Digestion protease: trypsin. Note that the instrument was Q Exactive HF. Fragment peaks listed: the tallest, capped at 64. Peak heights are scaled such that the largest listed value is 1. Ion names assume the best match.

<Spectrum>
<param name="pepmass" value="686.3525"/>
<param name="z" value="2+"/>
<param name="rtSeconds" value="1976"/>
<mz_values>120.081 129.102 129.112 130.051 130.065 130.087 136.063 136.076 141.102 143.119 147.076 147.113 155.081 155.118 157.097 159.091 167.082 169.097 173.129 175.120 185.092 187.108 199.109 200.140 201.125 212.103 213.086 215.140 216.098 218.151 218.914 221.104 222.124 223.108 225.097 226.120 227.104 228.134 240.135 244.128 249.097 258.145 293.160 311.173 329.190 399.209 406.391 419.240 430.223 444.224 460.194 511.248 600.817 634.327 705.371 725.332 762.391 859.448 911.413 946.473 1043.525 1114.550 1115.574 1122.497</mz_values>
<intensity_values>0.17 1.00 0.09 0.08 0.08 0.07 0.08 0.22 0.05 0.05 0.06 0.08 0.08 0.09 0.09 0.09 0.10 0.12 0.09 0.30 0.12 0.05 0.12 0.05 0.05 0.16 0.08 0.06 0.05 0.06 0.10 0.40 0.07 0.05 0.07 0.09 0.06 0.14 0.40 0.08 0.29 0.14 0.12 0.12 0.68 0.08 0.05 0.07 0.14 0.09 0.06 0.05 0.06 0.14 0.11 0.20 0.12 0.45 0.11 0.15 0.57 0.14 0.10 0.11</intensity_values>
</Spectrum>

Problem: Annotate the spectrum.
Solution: 1043.525 is y11+, 859.448 is y9+, 240.135 is b2-H2O+, 175.120 is y1+, 120.081 is imm F, 946.473 is y10+, 634.327 is y6+, 1114.550 is y12+, 430.223 is y9++, 258.145 is b2+, 762.391 is y8+, 311.173 is b3-H2O+, 705.371 is y7+, 129.112 is imm R, 226.120 is internal PGA, 419.240 is y3+, 216.098 is internal GGT

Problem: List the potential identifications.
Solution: EKAPSPGAGGTPFR
Reliability: confident, 99%
Alternatives: none found